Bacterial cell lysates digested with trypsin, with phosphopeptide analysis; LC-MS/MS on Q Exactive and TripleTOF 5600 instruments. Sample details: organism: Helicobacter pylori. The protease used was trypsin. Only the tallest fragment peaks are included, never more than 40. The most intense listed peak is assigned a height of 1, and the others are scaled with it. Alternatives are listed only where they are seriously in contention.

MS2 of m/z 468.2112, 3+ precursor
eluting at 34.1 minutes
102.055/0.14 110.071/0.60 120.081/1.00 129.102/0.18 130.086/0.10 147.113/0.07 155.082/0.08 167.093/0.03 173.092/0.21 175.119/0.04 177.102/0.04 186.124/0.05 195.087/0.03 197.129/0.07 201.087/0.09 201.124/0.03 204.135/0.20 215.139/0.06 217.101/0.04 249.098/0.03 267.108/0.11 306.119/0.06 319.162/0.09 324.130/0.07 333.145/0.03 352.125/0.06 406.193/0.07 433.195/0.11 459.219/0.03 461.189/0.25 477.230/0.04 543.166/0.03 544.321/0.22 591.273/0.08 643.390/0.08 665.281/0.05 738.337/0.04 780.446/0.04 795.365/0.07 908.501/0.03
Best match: HEGHFGFNASN[Deamidated]GK [confident]
Mods: deamidation on N11; Elemental formula: C61H83N19O20; Error: +4.0 ppm; Bond coverage: 11 of 12; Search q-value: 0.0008; Protein: Chaperonin GroEL (groEL, P42383); Residues: 469-481; Observed mass: 1401.612 Da
Peak identities:
ion	m/z
imm. E	102.06
imm. H	110.07
imm. F	120.08
y1-H2O	129.10
y1-NH3	130.09
y1	147.11
y2-H2O	186.12
y4-NH3++	195.09
y2	204.14
b2-H2O	249.10
b2	267.11
b3-H2O	306.12
y3	319.16
b3	324.13
b6++	333.15
y4	406.19
a4	433.20
y5-H2O	459.22
b4	461.19
y5	477.23
y6	591.27
b6	665.28
y7	738.34
y8	795.37